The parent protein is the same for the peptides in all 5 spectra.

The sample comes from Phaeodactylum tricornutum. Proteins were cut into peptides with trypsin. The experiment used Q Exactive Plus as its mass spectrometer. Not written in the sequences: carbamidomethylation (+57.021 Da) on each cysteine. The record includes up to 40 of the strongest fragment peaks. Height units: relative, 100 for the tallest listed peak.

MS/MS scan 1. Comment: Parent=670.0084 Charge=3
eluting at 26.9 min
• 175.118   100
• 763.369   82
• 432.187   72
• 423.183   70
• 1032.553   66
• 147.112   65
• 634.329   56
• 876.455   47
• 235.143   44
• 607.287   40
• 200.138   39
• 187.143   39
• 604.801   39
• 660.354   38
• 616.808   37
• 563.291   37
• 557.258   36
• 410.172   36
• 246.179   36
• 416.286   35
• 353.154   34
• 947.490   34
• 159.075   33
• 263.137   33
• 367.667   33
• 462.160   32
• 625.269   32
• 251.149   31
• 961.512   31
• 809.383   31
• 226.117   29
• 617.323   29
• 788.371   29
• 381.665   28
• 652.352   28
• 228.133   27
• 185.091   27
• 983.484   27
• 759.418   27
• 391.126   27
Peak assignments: 147.112 is y1; 246.179 is y2; 416.286 is y4; 660.354 is y6; 759.418 is y7; 961.512 is y9; 1032.553 is y10; 159.075 is b2; 625.269 is b6; 381.665 is b7^2; 432.187 is b8^2; 423.183 is b8-H2O^2
Candidate sequences:
1. ASHSNQHTIATTVEDGIVK, probability 0.99

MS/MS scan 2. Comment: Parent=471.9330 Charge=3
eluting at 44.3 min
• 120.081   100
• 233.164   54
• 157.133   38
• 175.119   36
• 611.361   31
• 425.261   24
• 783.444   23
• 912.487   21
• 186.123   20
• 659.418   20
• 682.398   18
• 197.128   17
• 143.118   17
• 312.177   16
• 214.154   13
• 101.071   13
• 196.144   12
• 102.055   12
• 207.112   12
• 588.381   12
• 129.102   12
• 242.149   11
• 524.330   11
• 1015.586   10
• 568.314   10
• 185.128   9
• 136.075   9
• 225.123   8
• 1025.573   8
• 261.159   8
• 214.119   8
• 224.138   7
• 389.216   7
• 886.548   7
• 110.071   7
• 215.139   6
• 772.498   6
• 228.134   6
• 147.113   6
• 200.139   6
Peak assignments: 175.119 is y1; 312.177 is y2; 425.261 is y3; 524.330 is y4; 611.361 is y5; 682.398 is y6; 783.444 is y7; 912.487 is y8; 1025.573 is y9; 261.159 is b2; 389.216 is b3; 568.314 is y10-H2O^2; 233.164 is a2; 214.154 is IQ-CO internal; 242.149 is IQ internal; 101.071 is imm Q; 102.055 is imm E; 110.071 is imm H; 120.081 is imm F
Candidate sequences:
1. FIQLETASVLHR, probability 0.99
Probable second peptide in the scan: ALNVENLAATIKR/3 at m/z 471.61, with 185.128 is b2; 588.381 is y5; 659.418 is y6; 772.498 is y7; 886.548 is y8; 1015.586 is y9

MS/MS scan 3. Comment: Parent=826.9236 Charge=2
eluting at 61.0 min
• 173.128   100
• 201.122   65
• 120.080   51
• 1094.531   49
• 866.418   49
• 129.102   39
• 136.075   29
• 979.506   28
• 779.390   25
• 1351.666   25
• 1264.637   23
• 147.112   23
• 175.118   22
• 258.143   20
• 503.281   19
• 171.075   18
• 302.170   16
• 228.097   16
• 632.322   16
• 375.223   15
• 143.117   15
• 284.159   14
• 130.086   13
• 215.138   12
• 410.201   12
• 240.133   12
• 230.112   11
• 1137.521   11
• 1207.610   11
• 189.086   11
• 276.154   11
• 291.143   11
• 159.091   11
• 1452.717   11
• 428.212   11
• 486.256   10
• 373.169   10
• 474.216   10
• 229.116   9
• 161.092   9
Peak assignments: 147.112 is y1; 276.154 is y2; 375.223 is y3; 503.281 is y4; 632.322 is y5; 779.390 is y6; 866.418 is y7; 979.506 is y8; 1094.531 is y9; 1207.610 is y10; 1264.637 is y11; 1351.666 is y12; 1452.717 is y13; 201.122 is b2; 302.170 is b3; 129.102 is y1-H2O; 130.086 is y1-NH3; 258.143 is y2-H2O; 486.256 is y4-NH3; 284.159 is b3-H2O; 428.212 is b5-H2O; 173.128 is a2; 161.092 is TS-CO internal; 171.075 is TS-H2O internal; 189.086 is TS internal; 215.138 is LT internal; 229.116 is LD internal; 373.169 is SGLD internal; 120.080 is imm F
Candidate sequences:
1. SLTSGLDLSFEQVEK, probability 0.99

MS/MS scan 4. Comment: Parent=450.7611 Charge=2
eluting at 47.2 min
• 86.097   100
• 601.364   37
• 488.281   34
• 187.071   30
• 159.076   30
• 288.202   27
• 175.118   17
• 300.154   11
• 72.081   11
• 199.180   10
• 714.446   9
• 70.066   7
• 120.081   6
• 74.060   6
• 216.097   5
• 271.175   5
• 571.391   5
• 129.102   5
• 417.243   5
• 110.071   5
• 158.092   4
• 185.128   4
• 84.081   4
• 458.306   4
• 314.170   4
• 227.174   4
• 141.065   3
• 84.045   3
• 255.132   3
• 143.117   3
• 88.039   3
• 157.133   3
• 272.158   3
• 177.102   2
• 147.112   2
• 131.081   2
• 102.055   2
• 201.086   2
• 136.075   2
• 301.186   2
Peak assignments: 175.118 is y1; 288.202 is y2; 417.243 is y3; 488.281 is y4; 601.364 is y5; 301.186 is y5^2; 714.446 is y6; 187.071 is b2; 300.154 is b3; 158.092 is y1-NH3; 271.175 is y2-NH3; 88.039 is a1; 159.076 is a2; 272.158 is a3; 157.133 is AL-CO internal; 185.128 is AL internal; 199.180 is LL-CO internal; 201.086 is AE internal; 227.174 is LL internal; 314.170 is LAE internal; 84.045 is imm E-H2O; 86.097 is imm L/I; 102.055 is imm E
Candidate sequences:
1. DALLAEIR, probability 0.99

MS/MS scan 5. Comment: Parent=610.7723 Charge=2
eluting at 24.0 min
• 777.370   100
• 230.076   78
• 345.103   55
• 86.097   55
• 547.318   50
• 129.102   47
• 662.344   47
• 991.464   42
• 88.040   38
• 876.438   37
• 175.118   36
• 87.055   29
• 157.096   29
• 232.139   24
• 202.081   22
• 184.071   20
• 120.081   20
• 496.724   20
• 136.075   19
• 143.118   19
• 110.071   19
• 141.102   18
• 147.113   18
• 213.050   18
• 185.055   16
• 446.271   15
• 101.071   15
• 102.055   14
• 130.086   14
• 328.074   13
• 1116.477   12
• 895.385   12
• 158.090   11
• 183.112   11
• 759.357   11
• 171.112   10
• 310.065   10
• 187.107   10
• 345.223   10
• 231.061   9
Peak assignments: 175.118 is y1; 232.139 is y2; 345.223 is y3; 446.271 is y4; 547.318 is y5; 662.344 is y6; 777.370 is y7; 876.438 is y8; 991.464 is y9; 230.076 is b2; 345.103 is b3; 158.090 is y1-NH3; 759.357 is y7-H2O; 213.050 is b2-NH3; 328.074 is b3-NH3; 87.055 is a1; 202.081 is a2; 143.118 is LG-CO internal; 171.112 is LG internal; 231.061 is DD internal; 86.097 is imm L/I; 88.040 is imm D
Candidate sequences:
1. NDDVDDTTLGR, probability 0.99

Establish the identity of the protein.
eIF3a PCI domain-containing protein (PTTT1_LOCUS14259, A0A8J9S3E1).

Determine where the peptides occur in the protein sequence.
FIQLETASVLHR (20-31), ASHSNQHTIATTVEDGIVK (134-152), DALLAEIR (172-179), NDDVDDTTLGR (232-242), SLTSGLDLSFEQVEK (273-287).

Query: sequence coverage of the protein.
A total of 65 of 788 residues (8%).